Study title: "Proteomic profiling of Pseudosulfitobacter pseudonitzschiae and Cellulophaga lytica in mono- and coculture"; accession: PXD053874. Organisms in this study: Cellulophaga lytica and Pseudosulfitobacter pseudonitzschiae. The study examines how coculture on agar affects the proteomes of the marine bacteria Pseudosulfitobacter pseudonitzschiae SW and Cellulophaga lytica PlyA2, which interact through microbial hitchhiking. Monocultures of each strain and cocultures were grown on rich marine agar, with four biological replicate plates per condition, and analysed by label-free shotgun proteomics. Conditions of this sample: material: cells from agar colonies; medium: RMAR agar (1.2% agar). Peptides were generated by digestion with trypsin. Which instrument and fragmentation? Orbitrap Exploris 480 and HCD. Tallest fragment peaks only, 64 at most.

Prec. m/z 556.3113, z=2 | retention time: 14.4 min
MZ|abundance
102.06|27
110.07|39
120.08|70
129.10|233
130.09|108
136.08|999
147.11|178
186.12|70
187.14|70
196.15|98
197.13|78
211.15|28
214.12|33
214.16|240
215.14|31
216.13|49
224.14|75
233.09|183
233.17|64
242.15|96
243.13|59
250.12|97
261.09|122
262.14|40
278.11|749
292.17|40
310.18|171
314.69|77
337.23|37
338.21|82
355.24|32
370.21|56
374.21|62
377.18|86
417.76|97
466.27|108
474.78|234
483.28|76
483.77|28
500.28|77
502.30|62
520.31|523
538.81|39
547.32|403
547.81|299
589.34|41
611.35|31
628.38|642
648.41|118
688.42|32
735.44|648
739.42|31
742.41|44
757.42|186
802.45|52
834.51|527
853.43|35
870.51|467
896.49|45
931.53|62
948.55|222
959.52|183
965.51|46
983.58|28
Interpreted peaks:
  129.10 y1-H2O
  130.09 y1-NH3
  136.08 immonium Y
  147.11 y1
  186.12 NV-CO internal
  211.15 PI internal
  214.12 NV internal
  216.13 SK internal
  250.12 a2
  261.09 b2-NH3
  278.11 b2
  292.17 y2-H2O
  310.18 y2
  374.21 PIY internal
  377.18 b3
  417.76 y7²⁺
  466.27 y8-NH3²⁺
  474.78 y8²⁺
  502.30 y4-H2O
  520.31 y4
  648.41 y5
  735.44 y6
  802.45 b7
  834.51 y7
  931.53 y8-NH3
  948.55 y8
  965.51 b8
Top hit: YNVSKPIYK
Conf.: 99%
Could also be: none close
PTMs: none
Matched intensity: 58%
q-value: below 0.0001
Species: Cellulophaga lytica
Looks chimeric with: QILEPVERK/2 at m/z 556.33, with b2 242.15, b3 355.24, y5 628.38, y6 757.42, y7 870.51, y8 983.58